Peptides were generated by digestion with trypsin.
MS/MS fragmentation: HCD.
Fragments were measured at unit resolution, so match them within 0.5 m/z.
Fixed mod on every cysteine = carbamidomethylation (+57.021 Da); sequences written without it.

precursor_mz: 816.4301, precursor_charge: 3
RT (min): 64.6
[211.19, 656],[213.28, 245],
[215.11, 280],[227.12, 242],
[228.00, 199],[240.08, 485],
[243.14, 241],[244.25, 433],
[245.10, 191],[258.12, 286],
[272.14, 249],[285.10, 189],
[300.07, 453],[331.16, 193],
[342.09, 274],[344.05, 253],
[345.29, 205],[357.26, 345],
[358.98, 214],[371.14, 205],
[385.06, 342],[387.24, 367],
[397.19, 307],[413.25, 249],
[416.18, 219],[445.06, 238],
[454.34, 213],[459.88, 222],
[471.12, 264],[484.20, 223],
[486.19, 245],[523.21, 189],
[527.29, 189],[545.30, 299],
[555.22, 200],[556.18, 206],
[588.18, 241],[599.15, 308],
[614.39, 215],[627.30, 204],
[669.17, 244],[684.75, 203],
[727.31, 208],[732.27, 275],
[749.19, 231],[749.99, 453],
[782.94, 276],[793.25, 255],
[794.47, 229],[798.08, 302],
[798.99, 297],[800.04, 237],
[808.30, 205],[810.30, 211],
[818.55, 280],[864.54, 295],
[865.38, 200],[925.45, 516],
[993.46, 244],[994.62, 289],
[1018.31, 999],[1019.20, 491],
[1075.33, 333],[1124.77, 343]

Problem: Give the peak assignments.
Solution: a3 at 272.14; y2-H2O at 285.10; b3 at 300.07; y6++ at 397.19; b4 at 413.25; y3 at 416.18; y4-H2O at 527.29; y4 at 545.30; b5 at 599.15; y12++ at 732.27; y6 at 793.25; y7 at 864.54; y7 iso1 at 865.38; y16++ at 925.45; y8 at 993.46; y17++ at 1018.31; y9 at 1124.77

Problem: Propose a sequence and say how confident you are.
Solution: SDPLWGSLEKPIMEAFTELKR (confidence 99%)